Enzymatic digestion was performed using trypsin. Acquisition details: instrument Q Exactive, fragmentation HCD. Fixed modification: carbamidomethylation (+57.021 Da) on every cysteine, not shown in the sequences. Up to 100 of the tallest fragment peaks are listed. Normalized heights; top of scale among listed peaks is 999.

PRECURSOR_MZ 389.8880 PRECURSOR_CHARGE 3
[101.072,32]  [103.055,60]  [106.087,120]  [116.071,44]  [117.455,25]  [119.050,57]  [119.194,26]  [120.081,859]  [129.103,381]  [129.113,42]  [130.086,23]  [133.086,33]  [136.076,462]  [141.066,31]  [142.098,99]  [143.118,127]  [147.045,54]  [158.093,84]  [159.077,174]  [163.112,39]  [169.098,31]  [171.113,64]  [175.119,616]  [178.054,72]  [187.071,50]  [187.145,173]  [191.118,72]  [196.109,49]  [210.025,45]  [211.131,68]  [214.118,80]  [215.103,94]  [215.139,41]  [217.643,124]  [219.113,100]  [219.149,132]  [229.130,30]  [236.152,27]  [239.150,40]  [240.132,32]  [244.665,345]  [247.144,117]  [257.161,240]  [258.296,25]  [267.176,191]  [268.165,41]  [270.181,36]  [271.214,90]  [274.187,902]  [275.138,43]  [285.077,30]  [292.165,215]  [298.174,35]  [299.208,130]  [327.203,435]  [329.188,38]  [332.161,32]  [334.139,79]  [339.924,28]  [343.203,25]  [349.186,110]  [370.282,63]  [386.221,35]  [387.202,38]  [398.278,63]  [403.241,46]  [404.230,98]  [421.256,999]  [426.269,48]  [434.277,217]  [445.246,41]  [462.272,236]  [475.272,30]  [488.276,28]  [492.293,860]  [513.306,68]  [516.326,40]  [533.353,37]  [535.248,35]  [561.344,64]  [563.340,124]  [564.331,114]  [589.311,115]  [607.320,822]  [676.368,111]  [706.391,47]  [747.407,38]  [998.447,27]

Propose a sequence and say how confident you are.
YKGIVDAFVR (0.95)

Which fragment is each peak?
120.08 → imm. F
129.11 → imm. R
136.08 → imm. Y
143.12 → GI-CO internal
158.09 → y1-NH3
159.08 → DA-CO internal
171.11 → GI internal
175.12 → y1
187.07 → DA internal
191.12 → AF-CO internal
211.13 → y3^2+
215.10 → VD internal
219.11 → AF internal
219.15 → FV-CO internal
247.14 → FV internal
257.16 → y2-NH3
270.18 → GIV internal
274.19 → y2
275.14 → b2-NH3
292.17 → b2
299.21 → KGI internal
332.16 → b3-NH3
334.14 → DAF internal
349.19 → b3
398.28 → KGIV internal
404.23 → y3-NH3
421.26 → y3
434.28 → a4
445.25 → b4-NH3
462.27 → b4
492.29 → y4
561.34 → b5
589.31 → y5-H2O
607.32 → y5
676.37 → b6
706.39 → y6
747.41 → b7